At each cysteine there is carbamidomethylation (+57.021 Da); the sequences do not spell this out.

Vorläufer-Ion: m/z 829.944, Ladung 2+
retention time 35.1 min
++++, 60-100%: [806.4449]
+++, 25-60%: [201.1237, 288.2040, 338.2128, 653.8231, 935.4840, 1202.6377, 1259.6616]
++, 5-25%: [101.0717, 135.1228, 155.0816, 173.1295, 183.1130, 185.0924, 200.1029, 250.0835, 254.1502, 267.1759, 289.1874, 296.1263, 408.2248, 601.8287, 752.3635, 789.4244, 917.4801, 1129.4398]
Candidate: VTAQGPGLEPSGNIANK(+6.02) (0.90)
Mods: a heavy SILAC label on K17
Formula: C64[13C]6H117N21O25
Calculated monoisotopic mass: 1657.8731 Da
Bonds covered: 7 of 16
Protein: Filamin-A (Flna, Q8BTM8)
Location: 384-400
Taxon: Mus musculus
Observed mass: 1657.873 Da
Assignments:
- 267.1759: y2
- 338.2128: y3
- 806.4449: y8
- 935.4840: y9
- 1202.6377: y12
- 601.8287: y12^2
- 1259.6616: y13
- 201.1237: b2
- 135.1228: y1-H2O
- 789.4244: y8-NH3
- 917.4801: y9-H2O
- 183.1130: b2-H2O
- 254.1502: b3-H2O
- 173.1295: a2
- 155.0816: internal-GP
- 185.0924: internal-PS
- 200.1029: internal-AQ
- 101.0717: imm. Q

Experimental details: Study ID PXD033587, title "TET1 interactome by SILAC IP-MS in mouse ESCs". This sample is of Mus musculus origin. The study asks whether TET1 has catalytic activity-independent functions at bivalent genes in mouse embryonic stem cells by mapping its protein interactome. FLAG-tagged TET1 immunoprecipitates were compared with empty-vector immunoprecipitates by SILAC, in two label-swapped biological replicates. Sample conditions: material: embryonic stem cells; silac mix: Tet1 FLAG IP (light) vs empty vector IP (heavy). Protein digestion was performed with trypsin. Instrument: LTQ Orbitrap Velos; fragmentation: HCD.